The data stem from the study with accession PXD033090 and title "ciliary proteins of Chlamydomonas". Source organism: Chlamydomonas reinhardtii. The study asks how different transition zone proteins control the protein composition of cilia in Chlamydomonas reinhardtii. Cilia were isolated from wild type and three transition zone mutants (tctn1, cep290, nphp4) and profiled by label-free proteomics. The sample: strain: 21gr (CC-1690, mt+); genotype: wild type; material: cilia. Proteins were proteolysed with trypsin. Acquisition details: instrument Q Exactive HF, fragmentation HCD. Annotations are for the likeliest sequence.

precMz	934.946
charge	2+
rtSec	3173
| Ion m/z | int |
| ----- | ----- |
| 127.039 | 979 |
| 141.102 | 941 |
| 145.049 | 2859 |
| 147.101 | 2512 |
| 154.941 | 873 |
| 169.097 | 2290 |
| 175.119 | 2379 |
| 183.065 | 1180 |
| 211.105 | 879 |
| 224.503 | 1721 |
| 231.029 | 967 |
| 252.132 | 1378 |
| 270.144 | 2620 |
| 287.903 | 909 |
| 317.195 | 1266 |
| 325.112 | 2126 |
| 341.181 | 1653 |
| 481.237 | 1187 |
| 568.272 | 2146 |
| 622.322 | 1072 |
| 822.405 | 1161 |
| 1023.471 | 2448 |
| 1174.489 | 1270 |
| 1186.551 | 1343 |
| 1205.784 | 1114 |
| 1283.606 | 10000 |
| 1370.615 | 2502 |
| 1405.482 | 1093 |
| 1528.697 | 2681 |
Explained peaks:
1283.606 y13
1528.697 y16
270.144 b3
1370.615 y14
1023.471 y11
175.119 y1
169.097 b2
568.272 b7-H2O
341.181 b4
252.132 b3-H2O
1186.551 y12
317.195 y3
481.237 b6-H2O
822.405 y8
622.322 y6
141.102 a2
Rank 1: PATAGTSPYGGSAEAYAAAR [very strong, 99%]
Modifications: none
Calculated mass: 1867.8701 Da
Matched intensity: 67%
Backbone bonds with an ion: 11 of 19
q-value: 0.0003
Protein match: Uncharacterized protein (CHLRE_08g375050v5, A8IZF3)
Residues the ladder does not order: P1-A2, G5-T6, G10-S12, A13-E14, A15-A17